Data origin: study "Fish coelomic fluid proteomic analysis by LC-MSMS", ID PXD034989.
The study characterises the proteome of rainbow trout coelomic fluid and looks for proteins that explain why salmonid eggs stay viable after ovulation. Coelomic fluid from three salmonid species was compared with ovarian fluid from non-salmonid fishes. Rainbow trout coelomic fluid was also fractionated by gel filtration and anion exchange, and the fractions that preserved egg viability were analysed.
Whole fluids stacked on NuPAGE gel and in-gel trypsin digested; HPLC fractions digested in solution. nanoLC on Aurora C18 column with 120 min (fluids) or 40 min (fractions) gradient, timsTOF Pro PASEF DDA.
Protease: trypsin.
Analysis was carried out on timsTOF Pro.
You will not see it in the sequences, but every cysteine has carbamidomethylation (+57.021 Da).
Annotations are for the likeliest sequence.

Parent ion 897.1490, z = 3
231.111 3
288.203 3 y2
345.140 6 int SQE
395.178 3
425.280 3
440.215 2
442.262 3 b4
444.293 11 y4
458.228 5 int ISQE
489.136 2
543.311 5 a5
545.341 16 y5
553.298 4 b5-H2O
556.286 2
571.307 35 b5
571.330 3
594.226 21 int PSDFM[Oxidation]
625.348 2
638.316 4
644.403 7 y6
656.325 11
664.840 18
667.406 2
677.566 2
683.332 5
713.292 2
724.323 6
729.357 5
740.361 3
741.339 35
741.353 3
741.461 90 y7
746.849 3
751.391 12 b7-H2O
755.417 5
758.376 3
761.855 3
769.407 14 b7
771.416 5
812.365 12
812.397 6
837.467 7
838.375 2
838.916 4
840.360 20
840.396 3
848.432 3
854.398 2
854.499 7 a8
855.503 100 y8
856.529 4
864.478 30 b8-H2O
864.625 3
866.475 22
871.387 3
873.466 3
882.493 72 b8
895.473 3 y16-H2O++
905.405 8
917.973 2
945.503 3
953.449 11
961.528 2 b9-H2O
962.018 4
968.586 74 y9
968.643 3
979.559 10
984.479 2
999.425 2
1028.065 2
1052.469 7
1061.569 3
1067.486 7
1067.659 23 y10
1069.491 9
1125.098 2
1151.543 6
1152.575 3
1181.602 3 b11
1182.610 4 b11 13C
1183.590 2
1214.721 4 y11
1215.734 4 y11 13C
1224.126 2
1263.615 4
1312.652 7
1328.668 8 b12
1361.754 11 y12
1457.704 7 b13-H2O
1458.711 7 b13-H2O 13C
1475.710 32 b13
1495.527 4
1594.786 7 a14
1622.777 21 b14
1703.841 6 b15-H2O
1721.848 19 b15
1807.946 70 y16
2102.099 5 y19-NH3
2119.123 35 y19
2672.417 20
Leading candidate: LISQEPTLPSDFM[Oxidation]FVINPVTGVIR - firm
Mods: oxidation on M13
Mass error: +2.0 ppm
Measured neutral mass: 2688.425 Da
Stretches of unproven order: L1-Q4, P6-T7, P9-D11, G21-V22, I23-R24